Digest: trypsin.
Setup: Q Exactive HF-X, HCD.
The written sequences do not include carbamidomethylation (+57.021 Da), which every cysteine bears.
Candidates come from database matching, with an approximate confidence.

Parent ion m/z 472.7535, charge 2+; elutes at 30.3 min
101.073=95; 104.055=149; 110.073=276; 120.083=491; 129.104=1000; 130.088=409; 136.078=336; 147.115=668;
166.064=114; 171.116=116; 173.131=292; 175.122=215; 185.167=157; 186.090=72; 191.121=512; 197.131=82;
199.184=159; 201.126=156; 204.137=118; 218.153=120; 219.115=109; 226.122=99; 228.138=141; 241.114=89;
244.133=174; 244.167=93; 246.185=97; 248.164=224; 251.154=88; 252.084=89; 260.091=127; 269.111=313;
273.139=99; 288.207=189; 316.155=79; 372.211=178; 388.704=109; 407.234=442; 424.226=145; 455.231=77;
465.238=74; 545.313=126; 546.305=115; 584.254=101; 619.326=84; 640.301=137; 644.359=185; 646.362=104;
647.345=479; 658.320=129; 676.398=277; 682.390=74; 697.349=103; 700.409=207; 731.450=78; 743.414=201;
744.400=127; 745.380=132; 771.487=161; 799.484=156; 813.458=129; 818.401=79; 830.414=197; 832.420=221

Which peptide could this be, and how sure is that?
MHDSLITK
Estimated probability: 98%
Could also be: none

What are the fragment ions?
- 104.055: immonium M
- 110.073: immonium H
- 129.104: y1-H2O
- 130.088: y1-NH3
- 147.115: y1
- 241.114: a2
- 248.164: y2
- 269.111: b2
- 316.155: int DSL
- 407.234: y7(2+)
- 584.254: b5
- 676.398: y6
- 697.349: b6
- 813.458: y7